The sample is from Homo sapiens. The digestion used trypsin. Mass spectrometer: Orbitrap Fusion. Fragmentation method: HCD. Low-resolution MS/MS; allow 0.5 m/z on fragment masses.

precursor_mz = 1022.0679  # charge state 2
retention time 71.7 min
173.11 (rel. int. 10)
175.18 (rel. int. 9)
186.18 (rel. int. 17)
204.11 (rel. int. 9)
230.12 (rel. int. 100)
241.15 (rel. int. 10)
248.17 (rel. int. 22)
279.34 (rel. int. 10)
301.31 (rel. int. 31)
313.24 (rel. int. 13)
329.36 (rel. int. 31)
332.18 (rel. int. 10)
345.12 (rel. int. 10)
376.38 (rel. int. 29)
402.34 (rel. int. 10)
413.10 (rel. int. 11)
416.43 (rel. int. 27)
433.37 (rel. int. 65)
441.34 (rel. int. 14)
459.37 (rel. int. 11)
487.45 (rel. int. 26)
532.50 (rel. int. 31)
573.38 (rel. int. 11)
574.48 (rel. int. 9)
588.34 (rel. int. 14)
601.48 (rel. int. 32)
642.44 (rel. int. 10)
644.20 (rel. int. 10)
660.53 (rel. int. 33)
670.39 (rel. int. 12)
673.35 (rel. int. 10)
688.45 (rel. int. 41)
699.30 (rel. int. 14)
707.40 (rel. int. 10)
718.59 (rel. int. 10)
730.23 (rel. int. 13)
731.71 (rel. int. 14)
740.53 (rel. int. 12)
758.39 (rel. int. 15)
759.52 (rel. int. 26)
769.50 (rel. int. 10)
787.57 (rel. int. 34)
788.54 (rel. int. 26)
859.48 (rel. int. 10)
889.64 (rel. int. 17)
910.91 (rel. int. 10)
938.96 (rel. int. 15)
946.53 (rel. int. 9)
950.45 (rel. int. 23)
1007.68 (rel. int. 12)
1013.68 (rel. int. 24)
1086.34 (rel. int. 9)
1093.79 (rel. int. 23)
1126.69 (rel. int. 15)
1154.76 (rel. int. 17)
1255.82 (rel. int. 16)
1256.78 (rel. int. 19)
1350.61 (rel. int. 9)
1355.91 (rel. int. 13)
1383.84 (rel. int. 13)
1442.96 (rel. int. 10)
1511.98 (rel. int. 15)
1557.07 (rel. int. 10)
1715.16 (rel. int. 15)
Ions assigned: 301.31 (a1) | 329.36 (b1) | 376.38 (y1) | 416.43 (b2) | 433.37 (y2) | 459.37 (a3) | 487.45 (b3) | 532.50 (y3) | 573.38 (a4) | 601.48 (b4) | 642.44 (y4-H2O) | 660.53 (y4) | 670.39 (b5-H2O) | 688.45 (b5) | 731.71 (y5) | 759.52 (a6) | 769.50 (b6-H2O) | 787.57 (b6) | 889.64 (y7) | 1007.68 (b8) | 1093.79 (y9) | 1126.69 (a9) | 1154.76 (b9) | 1255.82 (b10) | 1256.78 (y10) | 1355.91 (y11) | 1383.84 (b12) | 1442.96 (y12) | 1511.98 (b13) | 1557.07 (y13)
Best hit: [TMT6plex]-VSANSVYGFTGAQVGK[TMT6plex]
Match confidence: near certain, 99%
Precursor mass error: +0.5 ppm; Matched intensity: 56%; Bonds covered: 15 of 15; Precursor neutral mass: 2042.121 Da; Order not shown by the fragments: none